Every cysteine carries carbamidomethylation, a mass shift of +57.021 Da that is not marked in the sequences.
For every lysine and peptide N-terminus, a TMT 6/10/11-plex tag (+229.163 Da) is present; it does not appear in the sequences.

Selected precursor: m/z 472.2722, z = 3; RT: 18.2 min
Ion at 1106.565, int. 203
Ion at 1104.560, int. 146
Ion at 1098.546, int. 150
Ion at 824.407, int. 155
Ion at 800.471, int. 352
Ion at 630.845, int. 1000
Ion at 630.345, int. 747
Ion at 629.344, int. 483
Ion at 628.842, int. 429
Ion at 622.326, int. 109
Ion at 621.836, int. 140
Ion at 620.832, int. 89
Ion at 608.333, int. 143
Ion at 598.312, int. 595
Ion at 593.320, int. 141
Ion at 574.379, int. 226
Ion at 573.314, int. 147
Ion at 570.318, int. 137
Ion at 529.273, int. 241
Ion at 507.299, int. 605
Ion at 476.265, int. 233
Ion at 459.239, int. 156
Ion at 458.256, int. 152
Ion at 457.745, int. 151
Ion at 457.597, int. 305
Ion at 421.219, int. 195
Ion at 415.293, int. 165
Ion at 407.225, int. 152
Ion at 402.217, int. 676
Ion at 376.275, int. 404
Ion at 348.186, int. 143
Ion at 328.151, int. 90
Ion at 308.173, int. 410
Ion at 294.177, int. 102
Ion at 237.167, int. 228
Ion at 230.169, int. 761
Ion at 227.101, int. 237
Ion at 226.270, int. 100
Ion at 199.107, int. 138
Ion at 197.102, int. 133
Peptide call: GDGRPETPK
Estimated confidence: very high, 99%
Calculated monoisotopic mass: 1413.7982 Da; Cleavages seen: 6 of 8; Measured neutral mass: 1413.795 Da; Order not shown by the fragments: G1-D2, P5-E6
Peak annotations: 230.169 = intact tag, 237.167 = y2 2+, 308.173 = b4 2+, 328.151 = internal PET, 348.186 = b5-NH3 2+, 376.275 = y1, 402.217 = b2, 421.219 = b6 2+, 459.239 = b3, 507.299 = y7 2+, 574.379 = y3, 598.312 = b4-NH3, 800.471 = y5, 824.407 = b6-NH3

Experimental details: The sample was prepared from Homo sapiens. Recorded for this sample: strain: SaOS-2; material: osteosarcoma cells; tmt mix: MST4 overexpression and empty vector control, three replicates each. Protein digestion was performed with trypsin. These are HCD spectra acquired on Orbitrap Fusion.